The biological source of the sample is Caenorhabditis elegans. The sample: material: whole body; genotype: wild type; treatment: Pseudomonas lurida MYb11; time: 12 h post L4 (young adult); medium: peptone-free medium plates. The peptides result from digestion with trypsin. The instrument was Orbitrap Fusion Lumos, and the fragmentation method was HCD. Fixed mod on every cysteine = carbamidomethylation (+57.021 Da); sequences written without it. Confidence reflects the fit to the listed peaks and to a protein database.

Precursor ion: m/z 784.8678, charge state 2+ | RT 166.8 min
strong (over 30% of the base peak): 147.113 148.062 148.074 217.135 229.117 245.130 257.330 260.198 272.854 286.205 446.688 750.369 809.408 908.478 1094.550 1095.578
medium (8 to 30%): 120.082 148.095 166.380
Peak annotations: 809.41 y7, 1094.55 y9, 908.48 y8, 147.11 y1, 260.20 y2, 120.08 imm(F)
Proposed peptides:
- DDPFWVAFEDSLK (0.90)
PTMs: none
Calculated monoisotopic mass: 1567.7195 Da
Error: +1.0 ppm
Matched intensity: 35%
Cleavages seen: 5 of 12
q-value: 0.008
Species: Caenorhabditis elegans
Measured neutral mass: 1567.721 Da
Residues whose order the peaks leave open: D1-F4, A7-S11